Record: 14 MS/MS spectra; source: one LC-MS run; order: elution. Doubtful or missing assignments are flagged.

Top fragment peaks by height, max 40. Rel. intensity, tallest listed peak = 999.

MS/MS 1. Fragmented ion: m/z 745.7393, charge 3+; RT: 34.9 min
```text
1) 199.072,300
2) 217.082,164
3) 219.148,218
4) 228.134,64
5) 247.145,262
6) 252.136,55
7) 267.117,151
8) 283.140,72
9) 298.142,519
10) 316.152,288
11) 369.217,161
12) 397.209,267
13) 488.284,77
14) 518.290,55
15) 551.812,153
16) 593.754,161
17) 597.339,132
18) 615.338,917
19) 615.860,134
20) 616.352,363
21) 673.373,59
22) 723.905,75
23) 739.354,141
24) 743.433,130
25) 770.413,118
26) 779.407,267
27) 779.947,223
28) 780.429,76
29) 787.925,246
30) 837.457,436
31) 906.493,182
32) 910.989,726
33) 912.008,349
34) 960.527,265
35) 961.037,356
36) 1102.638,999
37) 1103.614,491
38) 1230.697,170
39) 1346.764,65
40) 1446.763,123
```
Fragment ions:
  518.290 y5
  615.338 y6 +P
  743.433 y7 +K
  906.493 y8 +Y
  1102.638 y10 +PV
  551.812 y10(2+)
  1230.697 y11 +K
  615.860 y11(2+)
  673.373 y12(2+) +D
  1446.763 y13 +T
  723.905 y13(2+)
  787.925 y14(2+) +Q
  837.457 y15(2+) +V
  910.989 y16(2+) +F
  960.527 y17(2+) +V
  217.082 b2 +ES
  316.152 b3 +V
  597.339 y6-18
  779.407 y14-17(2+)
  199.072 b2-18
  298.142 b3-18
  397.209 b4-18
  228.134 int. VQ
  283.140 int. PGQ
  488.284 int. KPVY
  961.037 y17(2+) isotope
Sequence: ESVVFVQTDKPVYKPGQSVK
Conf.: near certain
Lower-ranked matches: none
Formula: C102H163N25O31
Mass error: +0.6 ppm
Matched intensity: 72%
Bond coverage: 13 of 19

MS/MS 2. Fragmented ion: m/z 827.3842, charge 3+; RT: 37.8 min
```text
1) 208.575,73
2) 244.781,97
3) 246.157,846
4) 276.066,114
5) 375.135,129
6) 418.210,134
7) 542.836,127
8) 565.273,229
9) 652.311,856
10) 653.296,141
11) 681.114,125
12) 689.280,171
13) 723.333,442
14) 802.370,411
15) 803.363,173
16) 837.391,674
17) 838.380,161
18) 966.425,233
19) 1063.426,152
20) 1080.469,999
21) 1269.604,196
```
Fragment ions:
  246.157 y2 +AR
  418.210 y4 +GD
  565.273 y5 +F
  652.311 y6 +S
  723.333 y7 +A
  837.391 y8 +N
  966.425 y9 +E
  1080.469 y10 +N
  802.370 b7
  1063.426 y10-17
  276.066 int. DC[+57.0215]
  375.135 int. DC[+57.0215]V
Sequence: IKDC[+57.0215]VDAPTEGTLNENASFGDAR
Conf.: very likely
Lower-ranked matches: none
Formula: C102H162N30O40S
Mass error: +0.9 ppm
Matched intensity: 81%
Bond coverage: 9 of 22
From protein: Large neutral amino acids transporter small subunit 3 (Slc43a1, Q8BSM7)

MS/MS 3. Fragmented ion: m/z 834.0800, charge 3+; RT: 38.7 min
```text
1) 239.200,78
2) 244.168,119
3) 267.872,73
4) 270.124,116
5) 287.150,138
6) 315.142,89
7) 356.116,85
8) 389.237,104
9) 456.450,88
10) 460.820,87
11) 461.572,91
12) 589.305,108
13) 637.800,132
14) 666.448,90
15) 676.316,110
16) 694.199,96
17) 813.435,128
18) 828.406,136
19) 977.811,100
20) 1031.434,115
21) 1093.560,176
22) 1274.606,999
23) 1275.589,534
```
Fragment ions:
  244.168 y2 +PK
  589.305 y5 +C[+57.0215]GK
  1274.606 y11
  637.800 y11(2+)
  1093.560 y20(2+)
  315.142 b2 +QW
  287.150 a2
  828.406 precursor-17(3+)
Sequence: QWVNTVAGEKLPEC[+57.0215]EAVC[+57.0215]GKPK
Conf.: toss-up
Lower-ranked matches: none

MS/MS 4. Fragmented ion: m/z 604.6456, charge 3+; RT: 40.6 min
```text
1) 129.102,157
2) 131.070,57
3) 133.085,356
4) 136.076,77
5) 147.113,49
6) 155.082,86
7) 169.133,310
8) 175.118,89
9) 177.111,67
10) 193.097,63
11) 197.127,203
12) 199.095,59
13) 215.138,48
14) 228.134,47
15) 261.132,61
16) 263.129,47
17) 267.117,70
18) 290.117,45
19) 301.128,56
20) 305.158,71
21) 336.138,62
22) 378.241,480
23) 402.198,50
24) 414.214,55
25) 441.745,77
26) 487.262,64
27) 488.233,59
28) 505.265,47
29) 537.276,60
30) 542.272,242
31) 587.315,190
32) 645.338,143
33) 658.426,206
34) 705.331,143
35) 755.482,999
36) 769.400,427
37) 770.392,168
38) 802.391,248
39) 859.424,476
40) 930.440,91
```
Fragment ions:
  147.113 y1 +K
  505.265 y4 +QET
  705.331 y6 +AE
  802.391 y7 +P
  859.424 y8 +G
  930.440 y9 +A
  301.128 b2 +HY
  414.214 b3 +L
  542.272 b4 +Q
  769.400 b6 +LN
  441.745 b7(2+) +L
  129.102 y1-18
  488.233 y4-17
  263.129 b4-17(2+)
  645.338 b12-18(2+)
  136.076 immonium Y
Sequence: HYLQLNLAGPAEQETK
Conf.: near certain
Lower-ranked matches: none
Formula: C80H126N22O26
Mass error: -3.5 ppm
Matched intensity: 38%
Bond coverage: 10 of 15
From protein: Equilibrative nucleoside transporter 1 (Slc29a1, Q9JIM1)

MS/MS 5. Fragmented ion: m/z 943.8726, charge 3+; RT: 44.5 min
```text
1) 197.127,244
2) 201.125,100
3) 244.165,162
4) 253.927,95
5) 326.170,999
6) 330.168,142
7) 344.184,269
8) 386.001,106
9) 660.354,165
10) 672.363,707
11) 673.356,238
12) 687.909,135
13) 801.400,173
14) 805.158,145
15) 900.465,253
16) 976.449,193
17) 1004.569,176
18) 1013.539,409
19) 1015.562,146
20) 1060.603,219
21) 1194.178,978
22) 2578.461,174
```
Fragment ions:
  672.363 y6
  801.400 y7 +E
  900.465 y8 +V
  1013.539 y9 +I
  1194.178 y22(2+)
  344.184 b3 +LTE
  197.127 b2-18
  326.170 b3-18
  201.125 int. TV
  330.168 int. TEV
Sequence: LTEVPALVHKDTVVKSVIVEPEGIEK
Conf.: toss-up
Lower-ranked matches: none

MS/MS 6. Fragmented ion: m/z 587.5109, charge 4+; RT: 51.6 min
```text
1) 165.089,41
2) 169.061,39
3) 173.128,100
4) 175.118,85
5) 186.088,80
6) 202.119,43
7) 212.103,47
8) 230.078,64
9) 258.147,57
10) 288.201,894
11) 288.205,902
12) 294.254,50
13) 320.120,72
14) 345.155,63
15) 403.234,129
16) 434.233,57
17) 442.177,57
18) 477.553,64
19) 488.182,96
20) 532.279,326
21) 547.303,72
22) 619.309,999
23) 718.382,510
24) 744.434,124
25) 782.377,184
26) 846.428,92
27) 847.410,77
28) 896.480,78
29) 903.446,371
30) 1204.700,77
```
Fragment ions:
  175.118 y1 +R
  288.205 y2 +L
  403.234 y3 +D
  202.119 y3(2+)
  532.279 y4 +E
  619.309 y5 +S
  718.382 y6 +V
  846.428 y7 +Q
  903.446 y8 +G
  320.120 b3 +GDF
  488.182 b5-17
  186.088 int. AN
  230.078 int. DN
Sequence: GDFANANNFDNTYGQVSEDLR
Conf.: very likely
Lower-ranked matches: none
Formula: C99H143N29O38
Mass error: -0.2 ppm
Matched intensity: 64%
Bond coverage: 9 of 20
From protein: Fibrinogen alpha chain (Fga, E9PV24)

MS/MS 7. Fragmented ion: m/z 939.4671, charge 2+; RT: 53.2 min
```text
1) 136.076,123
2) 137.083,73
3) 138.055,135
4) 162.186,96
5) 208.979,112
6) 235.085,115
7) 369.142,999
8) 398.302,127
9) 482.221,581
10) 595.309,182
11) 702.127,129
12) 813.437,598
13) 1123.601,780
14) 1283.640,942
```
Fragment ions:
  813.437 y7
  1123.601 y10 +PVN
  1283.640 y11 +C[+57.0215]
  369.142 b3 +[-17.0265]-QEQ
  482.221 b4 +L
  595.309 b5 +I
Sequence: [-17.0265]-QEQLIC[+57.0215]PVNPGHLSFR
Conf.: very likely
Lower-ranked matches: none
Formula: C83H128N24O24S
Mass error: -3.1 ppm
Matched intensity: 82%
Bond coverage: 5 of 15
From protein: Carboxypeptidase N subunit 2 (Cpn2, Q9DBB9)

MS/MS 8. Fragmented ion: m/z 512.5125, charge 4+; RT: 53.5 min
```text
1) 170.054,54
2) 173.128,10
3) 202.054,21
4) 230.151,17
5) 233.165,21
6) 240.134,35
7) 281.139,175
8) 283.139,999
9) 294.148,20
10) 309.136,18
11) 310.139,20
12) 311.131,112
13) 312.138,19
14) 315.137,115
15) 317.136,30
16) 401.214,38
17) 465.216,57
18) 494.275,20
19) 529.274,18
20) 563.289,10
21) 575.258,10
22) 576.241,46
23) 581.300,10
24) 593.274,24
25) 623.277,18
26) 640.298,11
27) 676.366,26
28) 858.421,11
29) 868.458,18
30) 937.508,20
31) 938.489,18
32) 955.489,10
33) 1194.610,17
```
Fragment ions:
  294.148 y2 +M[+15.9949]K
  465.216 y4 +GN
  593.274 y5 +Q
  401.214 y4-64
  529.274 y5-64
  576.241 y5-17
  240.134 b3-18
  1194.610 b12-18
  868.458 b17-18(2+)
  230.151 a3
Sequence: GSIFNLGSHVLSLEQGNM[+15.9949]K
Conf.: toss-up
Lower-ranked matches: none

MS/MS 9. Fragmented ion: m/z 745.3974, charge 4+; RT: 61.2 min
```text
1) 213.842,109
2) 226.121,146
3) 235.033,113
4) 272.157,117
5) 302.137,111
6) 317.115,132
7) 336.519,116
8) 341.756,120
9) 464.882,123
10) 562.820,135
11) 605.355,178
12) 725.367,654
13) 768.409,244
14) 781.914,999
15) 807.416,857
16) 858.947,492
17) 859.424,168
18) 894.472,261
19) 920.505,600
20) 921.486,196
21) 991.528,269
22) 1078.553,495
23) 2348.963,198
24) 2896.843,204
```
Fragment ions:
  605.355 y5
  807.416 y7 +SD
  920.505 y8 +L
  991.528 y9 +A
  1078.553 y10 +S
  725.367 b15(2+)
  781.914 b16(2+) +L
  858.947 b18(2+) +PG
  894.472 b19(2+) +A
  226.121 int. PGA
Sequence: KIADALASAAGHLDDLPGALSALSDLHAHK
Conf.: very likely
Lower-ranked matches: none
Formula: C130H212N38O42
Mass error: -0.5 ppm
Matched intensity: 70%
Bond coverage: 9 of 29
From protein: Alpha-globin (Hbat1, A8DUV1)

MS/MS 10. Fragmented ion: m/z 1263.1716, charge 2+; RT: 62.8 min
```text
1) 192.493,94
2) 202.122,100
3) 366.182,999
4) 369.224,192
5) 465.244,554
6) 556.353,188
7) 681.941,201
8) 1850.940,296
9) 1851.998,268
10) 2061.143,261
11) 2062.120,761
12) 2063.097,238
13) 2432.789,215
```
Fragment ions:
  369.224 y3 +PPR
  1850.940 y17
  366.182 b3 +DLH
  465.244 b4 +V
Sequence: DLHVPIPAVAEMNPNVNVFVPPR
Conf.: toss-up
Lower-ranked matches: none

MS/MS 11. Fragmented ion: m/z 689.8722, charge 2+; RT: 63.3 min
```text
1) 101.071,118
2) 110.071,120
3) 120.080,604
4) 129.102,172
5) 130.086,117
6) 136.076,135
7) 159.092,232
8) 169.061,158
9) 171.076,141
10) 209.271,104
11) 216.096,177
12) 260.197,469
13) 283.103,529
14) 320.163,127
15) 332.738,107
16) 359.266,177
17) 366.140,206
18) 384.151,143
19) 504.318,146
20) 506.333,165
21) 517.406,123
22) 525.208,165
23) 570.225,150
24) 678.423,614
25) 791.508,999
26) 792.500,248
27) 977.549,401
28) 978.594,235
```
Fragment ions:
  260.197 y2 +LK
  359.266 y3 +V
  506.333 y4 +F
  678.423 y6 +TA
  791.508 y7 +L
  129.102 y1-18
  130.086 y1-17
  169.061 b2-18
  283.103 b3-18
  384.151 b4-18
  570.225 b5-18
  216.096 int. NT
  320.163 int. TAF
  120.080 immonium F
  159.092 immonium W
Sequence: EGNTWLTAFVLK
Conf.: very likely
Lower-ranked matches: none
Formula: C65H99N15O18
Mass error: +0.4 ppm
Matched intensity: 68%
Bond coverage: 5 of 11

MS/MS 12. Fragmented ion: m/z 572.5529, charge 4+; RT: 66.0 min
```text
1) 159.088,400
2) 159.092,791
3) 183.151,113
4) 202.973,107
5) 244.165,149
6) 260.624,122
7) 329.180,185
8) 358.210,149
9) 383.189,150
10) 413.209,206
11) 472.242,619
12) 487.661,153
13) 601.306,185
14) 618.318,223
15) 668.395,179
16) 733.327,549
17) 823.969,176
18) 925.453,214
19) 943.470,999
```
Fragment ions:
  244.165 y2 +PK
  358.210 y3 +N
  472.242 y4 +N
  733.327 y6 +TC[+57.0215]
  943.470 y8 +PL
  329.180 b3 +QLS
  618.318 b6 +AFA
  925.453 y8-18
  383.189 b4-17
  601.306 b6-17
  159.092 immonium W
Sequence: QLSAFAIWVQTVPLTC[+57.0215]NNPK
Conf.: very likely
Lower-ranked matches: none
Formula: C104H163N27O29S
Mass error: -0.3 ppm
Matched intensity: 74%
Bond coverage: 7 of 19
From protein: Murinoglobulin-1 (Mug1, P28665)

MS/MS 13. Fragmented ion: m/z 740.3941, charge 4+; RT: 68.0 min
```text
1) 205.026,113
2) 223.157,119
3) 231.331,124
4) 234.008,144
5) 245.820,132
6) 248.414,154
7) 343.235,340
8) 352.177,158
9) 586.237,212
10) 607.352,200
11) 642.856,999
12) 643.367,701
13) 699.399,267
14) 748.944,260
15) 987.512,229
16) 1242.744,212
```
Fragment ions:
  343.235 y3 +PVK
  643.367 y6 +SNV
  987.512 y10
  607.352 b11(2+)
  642.856 b12(2+) +A
  699.399 b13(2+) +L
  748.944 b14(2+) +V
  223.157 a2
Sequence: HLVPGAHFLLQALVQEMSGSEASNVPVK
Conf.: very likely
Lower-ranked matches: none
Formula: C132H212N36O39S
Mass error: +1.3 ppm
Matched intensity: 71%
Bond coverage: 7 of 27

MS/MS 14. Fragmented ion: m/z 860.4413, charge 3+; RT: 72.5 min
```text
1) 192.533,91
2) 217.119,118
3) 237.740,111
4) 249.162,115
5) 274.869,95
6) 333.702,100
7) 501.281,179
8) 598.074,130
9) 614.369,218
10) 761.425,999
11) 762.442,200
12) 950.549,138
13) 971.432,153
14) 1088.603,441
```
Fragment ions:
  501.281 y4
  614.369 y5 +L
  761.425 y6 +F
  1088.603 y9 +DLV
  971.432 b8-17
  249.162 a2
Sequence: LYVYNDGYLLNYDLVFLQTPR
Conf.: toss-up
Lower-ranked matches: none

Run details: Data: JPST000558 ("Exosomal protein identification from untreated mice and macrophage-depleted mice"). Derived from Mus musculus. The study asks which proteins on plasma-derived exosomes may relate to exosome clearance, which is delayed in mice lacking macrophages. Exosomes from the plasma of macrophage-depleted mice and of untreated control mice were compared by proteomics, with three samples per group. The peptides result from digestion with trypsin. Instrument used: Q Exactive.